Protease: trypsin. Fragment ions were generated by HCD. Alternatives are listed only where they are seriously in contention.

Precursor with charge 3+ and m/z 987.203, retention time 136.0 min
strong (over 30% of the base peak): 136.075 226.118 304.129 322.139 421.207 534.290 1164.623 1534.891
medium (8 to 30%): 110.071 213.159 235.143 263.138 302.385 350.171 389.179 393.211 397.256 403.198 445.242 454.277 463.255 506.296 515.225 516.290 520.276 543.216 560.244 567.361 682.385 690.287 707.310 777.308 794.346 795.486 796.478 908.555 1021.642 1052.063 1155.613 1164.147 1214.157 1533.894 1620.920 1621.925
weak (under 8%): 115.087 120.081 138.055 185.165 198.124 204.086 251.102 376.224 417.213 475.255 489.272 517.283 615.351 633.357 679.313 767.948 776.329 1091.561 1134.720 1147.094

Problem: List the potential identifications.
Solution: ASYVIVPQYGNFSPTSNLLLLDLGHLK
Match confidence: secure, 99%
Lower-ranked matches: nothing close

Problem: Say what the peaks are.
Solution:
b4	421.207
immonium Y	136.075
b3-H2O	304.129
b5	534.290
b3	322.139
y14 13C	1534.891
internal PQ	226.118
a4	393.211
y14	1533.894
y5	567.361
y6	682.385
y8	908.555
y15 13C	1621.925
a5	506.296
y9	1021.642
y4	454.277
internal PQYGNF	707.310
y21-NH3++	1155.613
internal SYV	350.171
immonium H	110.071
internal PQY	389.179
y15	1620.920
internal VI	213.159
internal YV	263.138
internal YV-CO	235.143
b4-H2O	403.198
internal PQYGN	560.244
internal SYVI	463.255
y3	397.256
b6	633.357
immonium F	120.081
internal VI-CO	185.165
b6-H2O	615.351
internal SY	251.102
internal PQ-CO	198.124
internal YVI	376.224
y10	1134.720